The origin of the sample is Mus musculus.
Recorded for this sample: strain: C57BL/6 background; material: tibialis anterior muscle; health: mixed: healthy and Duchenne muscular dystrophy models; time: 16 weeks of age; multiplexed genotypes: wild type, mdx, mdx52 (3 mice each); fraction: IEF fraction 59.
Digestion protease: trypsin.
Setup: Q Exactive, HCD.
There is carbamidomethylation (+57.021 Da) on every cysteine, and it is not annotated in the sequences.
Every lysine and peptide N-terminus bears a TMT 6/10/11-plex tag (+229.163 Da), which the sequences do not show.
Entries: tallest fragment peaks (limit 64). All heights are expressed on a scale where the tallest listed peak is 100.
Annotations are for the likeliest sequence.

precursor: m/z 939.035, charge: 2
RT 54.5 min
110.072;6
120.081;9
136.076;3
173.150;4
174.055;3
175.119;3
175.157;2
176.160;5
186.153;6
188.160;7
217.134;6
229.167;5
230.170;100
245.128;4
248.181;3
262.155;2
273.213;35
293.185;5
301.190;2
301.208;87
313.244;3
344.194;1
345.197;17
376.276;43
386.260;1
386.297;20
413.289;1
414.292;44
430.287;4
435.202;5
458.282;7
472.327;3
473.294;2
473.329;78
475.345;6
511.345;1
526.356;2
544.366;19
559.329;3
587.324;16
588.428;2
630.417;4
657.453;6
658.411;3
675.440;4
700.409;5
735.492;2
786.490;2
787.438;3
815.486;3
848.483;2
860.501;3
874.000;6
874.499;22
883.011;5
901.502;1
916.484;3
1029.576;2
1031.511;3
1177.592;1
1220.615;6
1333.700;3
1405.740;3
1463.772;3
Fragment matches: 120.08 = immonium F | 217.13 = int PF-CO | 230.17 = intact tag | 245.13 = int PF | 273.21 = a(1)+ | 301.21 = b(1)+ | 376.28 = y(1)+ | 386.30 = a(2)+ | 414.29 = b(2)+ | 435.20 = int PFW(+3.99) | 473.33 = y(2)+ | 511.35 = b(3)+ | 526.36 = y(3)-H2O+ | 544.37 = y(3)+ | 630.42 = a(4)+ | 657.45 = y(4)+ | 658.41 = b(4)+ | 786.49 = y(5)+ | 848.48 = b(5)+ | 1029.58 = y(7)+ | 1220.62 = b(8)+ | 1333.70 = b(9)+ | 1463.77 = y(10)+
Call: ALPFW(+3.99)NEEIAPK 90%
Mods: oxidation to kynurenine on W5; Formula: C83[13C]8H139N17[15N]2O23; Calculated monoisotopic mass: 1876.0500 Da; Bonds covered: 10 of 11; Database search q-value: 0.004; Source protein: Phosphoglycerate mutase 2 (Pgam2, O70250); Organism: Mus musculus; Residues whose order the peaks leave open: N6-E7